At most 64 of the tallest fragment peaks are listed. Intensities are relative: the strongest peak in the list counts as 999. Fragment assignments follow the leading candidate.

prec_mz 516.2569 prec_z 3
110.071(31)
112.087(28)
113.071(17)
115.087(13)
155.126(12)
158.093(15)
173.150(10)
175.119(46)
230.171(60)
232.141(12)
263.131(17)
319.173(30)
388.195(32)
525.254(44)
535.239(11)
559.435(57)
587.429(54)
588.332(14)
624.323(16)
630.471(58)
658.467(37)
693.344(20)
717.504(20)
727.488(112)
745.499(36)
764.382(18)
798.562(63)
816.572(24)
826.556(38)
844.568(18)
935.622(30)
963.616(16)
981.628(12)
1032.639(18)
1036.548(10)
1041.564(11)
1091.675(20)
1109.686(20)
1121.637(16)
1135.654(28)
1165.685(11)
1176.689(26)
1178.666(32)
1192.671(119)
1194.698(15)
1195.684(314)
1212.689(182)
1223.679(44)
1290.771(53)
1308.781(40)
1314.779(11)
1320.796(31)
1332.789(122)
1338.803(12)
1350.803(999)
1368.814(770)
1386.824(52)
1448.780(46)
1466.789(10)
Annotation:
mz,ion
175.119,y1 +R
232.141,y2 +G
319.173,y3 +S
587.429,b1 +(tmt)-K(tmt)
658.467,b2 +A
158.093,y1-NH3
388.195,y4-H3PO4
525.254,y5-H3PO4
263.131,y5-H3PO4++
624.323,y6-H3PO4
727.488,b3-H3PO4
826.556,b4-H3PO4
963.616,b5-H3PO4
559.435,a1
630.471,a2
110.071,imm H
112.087,imm R-NH3
230.171,whole tag
Match: (tmt)-K(tmt)AS(ph)VHS(ph)SGR - 98%
Formula: C53[13C]8H107N17[15N]2O23P2; Calculated monoisotopic mass: 1545.7472 Da; Error: +1.1 ppm; Bonds covered: 5 of 8; Protein: FACT complex subunit SPT16 (SUPT16H, Q9Y5B9); Species: Homo sapiens; Residues the ladder does not order: S3-S6

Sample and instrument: The sample was taken from Homo sapiens. Enzyme: trypsin. Analysis was carried out on Q Exactive HF-X. Processing: isotope clusters collapsed and converted to charge 1; other peaks left as measured.